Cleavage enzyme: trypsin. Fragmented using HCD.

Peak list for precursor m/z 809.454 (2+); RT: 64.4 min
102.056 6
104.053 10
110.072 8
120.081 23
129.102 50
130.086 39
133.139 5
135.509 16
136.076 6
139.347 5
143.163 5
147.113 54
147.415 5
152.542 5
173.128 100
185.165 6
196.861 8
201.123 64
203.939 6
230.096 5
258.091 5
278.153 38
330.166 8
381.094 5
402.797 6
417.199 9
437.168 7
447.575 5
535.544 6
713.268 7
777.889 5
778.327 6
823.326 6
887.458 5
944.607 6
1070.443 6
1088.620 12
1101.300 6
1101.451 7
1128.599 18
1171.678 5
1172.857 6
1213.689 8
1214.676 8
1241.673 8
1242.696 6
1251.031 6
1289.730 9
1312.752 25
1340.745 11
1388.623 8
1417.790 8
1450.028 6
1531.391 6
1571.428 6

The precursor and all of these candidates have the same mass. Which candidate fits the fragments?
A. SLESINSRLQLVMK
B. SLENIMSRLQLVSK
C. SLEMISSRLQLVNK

A: SLESINSRLQLVMK. Matches (b and y ions) = 11 for A, 4 for B and 4 for C.

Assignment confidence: 99%
Labelled peaks:
y1: 147.113
y2: 278.153
y9: 1088.620
y12: 1417.790
b2: 201.123
b3: 330.166
b4: 417.199
b8: 887.458
b10: 1128.599
b11: 1241.673
b12: 1340.745
y1-H2O: 129.102
y1-NH3: 130.086
a2: 173.128
a11: 1213.689
a12: 1312.752
imm. E: 102.056
imm. M: 104.053